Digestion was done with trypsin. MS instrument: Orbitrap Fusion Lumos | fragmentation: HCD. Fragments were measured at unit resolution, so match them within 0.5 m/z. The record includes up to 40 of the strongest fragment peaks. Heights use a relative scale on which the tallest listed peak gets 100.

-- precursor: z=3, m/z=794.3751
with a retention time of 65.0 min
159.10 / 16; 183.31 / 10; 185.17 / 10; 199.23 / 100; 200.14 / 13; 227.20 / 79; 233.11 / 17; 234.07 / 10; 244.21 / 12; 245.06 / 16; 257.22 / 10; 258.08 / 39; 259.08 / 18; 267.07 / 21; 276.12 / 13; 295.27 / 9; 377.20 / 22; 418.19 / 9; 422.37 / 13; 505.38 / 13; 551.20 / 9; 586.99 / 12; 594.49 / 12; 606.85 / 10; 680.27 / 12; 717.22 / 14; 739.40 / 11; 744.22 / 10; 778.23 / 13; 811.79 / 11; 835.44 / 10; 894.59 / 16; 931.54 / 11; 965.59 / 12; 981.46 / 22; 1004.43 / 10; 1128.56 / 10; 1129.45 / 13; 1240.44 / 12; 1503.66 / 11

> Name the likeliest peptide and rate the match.
ILFFNDKSC[Carbamidomethyl]QFSVDEEFQK (99%)

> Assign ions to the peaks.
199.23 -> a2; 227.20 -> b2; 258.08 -> y2-NH3; 981.46 -> y8; 894.59 -> y7; 422.37 -> y3; 276.12 -> y4 2+; 965.59 -> b8; 680.27 -> y5; 1503.66 -> y12; 1128.56 -> y9; 257.22 -> y2-H2O; 744.22 -> b12 2+ or y12-NH3 2+; 1004.43 -> y16 2+; 551.20 -> y4

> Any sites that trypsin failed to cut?
The enzyme failed to cut after K7, giving a count of 1.

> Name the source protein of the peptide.
Transcription initiation factor IIE subunit beta (GTF2E2, P29084), residues 200 to 218.

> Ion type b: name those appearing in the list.
b2 and b8.